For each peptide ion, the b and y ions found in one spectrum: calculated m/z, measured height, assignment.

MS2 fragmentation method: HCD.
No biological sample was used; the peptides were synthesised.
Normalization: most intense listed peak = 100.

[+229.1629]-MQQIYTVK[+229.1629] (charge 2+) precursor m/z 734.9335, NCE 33
361.211 74 b1+
376.276 95 y1+
475.344 38 y2+
489.269 59 b2+
576.392 56 y3+
617.328 84 b3+
730.412 86 b4+
739.455 100 y4+
852.539 36 y5+
893.475 43 b5+
980.598 24 y6+
994.523 30 b6+
1093.591 18 b7+
1108.656 30 y7+

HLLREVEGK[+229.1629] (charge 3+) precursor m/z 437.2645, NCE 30
217.152 1 y2++
251.150 17 b2+
260.671 1 b4++
325.193 6 b5++
364.234 1 b3+
374.727 5 b6++
376.276 16 y1+
433.297 18 y2+
439.248 5 b7++
473.780 4 y6++
530.322 78 y7++
562.340 16 y3+
586.864 100 y8++
649.378 1 b5+
661.408 3 y4+
748.446 1 b6+
790.451 4 y5+
877.489 1 b7+

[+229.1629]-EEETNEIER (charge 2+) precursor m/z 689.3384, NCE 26
175.119 100 y1+
359.213 33 b1+
417.246 67 y3+
617.298 33 b3+
961.431 67 b6+
1203.558 67 b8+

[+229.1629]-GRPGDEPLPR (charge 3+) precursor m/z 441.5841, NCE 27
175.119 11 y1+
222.150 13 b2++
241.658 8 y4++
272.172 8 y2+
299.187 1 b4++
356.701 100 b5++
385.256 3 y3+
421.222 69 b6++
440.730 6 y8++
443.293 2 b2+
469.748 9 b7++
482.309 64 y4+
526.290 54 b8++
574.817 7 b9++
611.351 29 y5+
880.452 4 y8+

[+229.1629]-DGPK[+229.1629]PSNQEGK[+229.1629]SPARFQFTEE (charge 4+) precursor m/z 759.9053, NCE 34
148.060 19 y1+
277.103 5 y2+
345.197 100 b1+
378.151 5 y3+
402.219 19 b2+
428.768 67 b4++
520.811 10 b6++
577.832 19 b7++
609.351 19 b11+++
638.361 24 b12+++
641.861 14 b8++
694.391 14 b14+++
706.383 19 b9++
746.425 5 b15+++
795.448 5 b16+++
813.428 19 y12++
838.134 10 b17+++
877.949 5 y13++
898.141 38 y20+++
941.978 5 y14++
1091.042 14 y17++
1124.537 14 y9+
1211.569 5 y10+

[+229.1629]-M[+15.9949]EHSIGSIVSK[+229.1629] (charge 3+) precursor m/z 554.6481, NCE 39
322.157 46 b3++
365.673 65 b4++
376.276 43 y1+
377.206 3 b1+
422.215 7 b5++
450.726 23 b6++
463.308 100 y2+
494.242 10 b7++
506.248 11 b2+
562.376 77 y3+
643.307 10 b3+
675.460 13 y4+
730.339 9 b4+
762.492 10 y5+
819.514 31 y6+
900.445 2 b6+
932.598 4 y7+
987.477 2 b7+
1019.630 2 y8+

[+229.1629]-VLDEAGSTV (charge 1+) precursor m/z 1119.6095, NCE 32
219.134 1 y2+
329.239 58 b1+
442.323 34 b2+
557.350 100 b3+
686.392 64 b4+
757.429 39 b5+
814.451 26 b6+
901.483 24 b7+
1002.531 11 b8+

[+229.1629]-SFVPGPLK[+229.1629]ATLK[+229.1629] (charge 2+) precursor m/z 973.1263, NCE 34
317.202 15 b1+
376.276 18 y1+
464.271 68 b2+
489.360 6 y2+
563.339 100 b3+
590.407 7 y3+
614.923 6 y7++
642.908 5 b8++
643.434 3 y8++
660.392 1 b4+
661.445 10 y4+
678.426 3 b9++
691.960 86 y9++
717.413 5 b5+
728.950 4 b10++
741.495 9 y10++
785.492 6 b11++
815.029 3 y11++
927.550 2 b7+
1018.703 4 y5+
1228.839 7 y7+
1284.808 2 b8+
1285.861 5 y8+
1355.845 1 b9+
1382.914 48 y9+
1481.982 3 y10+
1569.977 1 b11+